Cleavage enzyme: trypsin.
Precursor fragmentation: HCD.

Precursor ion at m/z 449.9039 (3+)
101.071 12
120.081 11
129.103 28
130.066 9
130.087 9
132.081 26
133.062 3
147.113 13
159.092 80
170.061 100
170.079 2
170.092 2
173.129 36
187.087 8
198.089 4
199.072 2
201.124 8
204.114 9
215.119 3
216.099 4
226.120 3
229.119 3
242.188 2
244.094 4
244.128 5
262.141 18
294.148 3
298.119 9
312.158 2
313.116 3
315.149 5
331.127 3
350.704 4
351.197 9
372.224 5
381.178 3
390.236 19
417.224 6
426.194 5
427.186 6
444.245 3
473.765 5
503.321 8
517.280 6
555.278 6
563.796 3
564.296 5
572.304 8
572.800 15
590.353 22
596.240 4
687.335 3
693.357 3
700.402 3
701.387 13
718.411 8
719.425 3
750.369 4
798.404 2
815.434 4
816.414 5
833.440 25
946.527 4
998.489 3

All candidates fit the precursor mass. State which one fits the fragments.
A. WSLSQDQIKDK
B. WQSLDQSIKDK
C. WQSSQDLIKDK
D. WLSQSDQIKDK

B.

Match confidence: very high, 99%
Annotated peaks: 101.07 imm Q, 129.10 y(1)-H2O, 130.09 y(1)-NH3, 147.11 y(1), 159.09 imm W, 173.13 SL-CO internal, 198.09 QS-H2O internal, 201.12 SL internal, 216.10 QS internal, 229.12 LD internal, 242.19 IK internal, 244.09 DQ internal, 244.13 y(2)-H2O, 262.14 y(2), 298.12 b(2)-NH3, 313.12 DQS-H2O internal, 315.15 b(2), 331.13 DQS internal, 350.70 y(6)-H2O²⁺, 351.20 y(6)-NH3²⁺, 372.22 y(3)-H2O, 390.24 y(3), 417.22 y(7)²⁺, 444.25 SIKD internal, 473.77 y(8)²⁺, 503.32 y(4), 517.28 y(9)²⁺, 572.30 y(10)-H2O²⁺, 572.80 y(10)-NH3²⁺, 590.35 y(5), 700.40 y(6)-H2O, 701.39 y(6)-NH3, 718.41 y(6), 815.43 y(7)-H2O, 816.41 y(7)-NH3, 833.44 y(7), 946.53 y(8)